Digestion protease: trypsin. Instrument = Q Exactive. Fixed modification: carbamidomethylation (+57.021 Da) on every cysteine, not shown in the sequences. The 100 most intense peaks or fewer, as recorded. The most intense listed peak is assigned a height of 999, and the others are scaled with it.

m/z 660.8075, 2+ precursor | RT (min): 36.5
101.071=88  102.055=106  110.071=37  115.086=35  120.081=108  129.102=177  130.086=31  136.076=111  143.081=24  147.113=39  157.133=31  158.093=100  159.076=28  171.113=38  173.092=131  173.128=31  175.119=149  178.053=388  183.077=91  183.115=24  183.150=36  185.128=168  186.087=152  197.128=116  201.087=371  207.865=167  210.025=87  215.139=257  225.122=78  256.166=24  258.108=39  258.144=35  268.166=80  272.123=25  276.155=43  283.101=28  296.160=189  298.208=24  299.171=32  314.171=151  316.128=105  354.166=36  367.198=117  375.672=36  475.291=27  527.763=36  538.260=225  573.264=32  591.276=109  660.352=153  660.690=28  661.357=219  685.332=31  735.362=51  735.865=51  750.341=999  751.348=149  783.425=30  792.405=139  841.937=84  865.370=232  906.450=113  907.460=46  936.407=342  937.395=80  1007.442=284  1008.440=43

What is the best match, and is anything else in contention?
EALAADPDSFER
Posterior probability: 0.99

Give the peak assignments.
175.119 [y1], 538.260 [y4], 750.341 [y6], 375.672 [y6++], 865.370 [y7], 936.407 [y8], 1007.442 [y9], 201.087 [b2], 314.171 [b3], 158.093 [y1-NH3], 183.077 [b2-H2O], 296.160 [b3-H2O], 367.198 [b4-H2O], 102.055 [a1], 173.092 [a2], 115.086 [internal-AA-CO], 143.081 [internal-AA], 157.133 [internal-AL-CO], 185.128 [internal-AL], 256.166 [internal-ALA], 258.108 [internal-AAD], 120.081 [immonium F], 751.348 [y6 isotope], 1008.440 [y9 isotope]

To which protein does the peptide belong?
Acyl-CoA synthetase (RAM_39470, A0A9R0UCZ1), residues 169 to 180.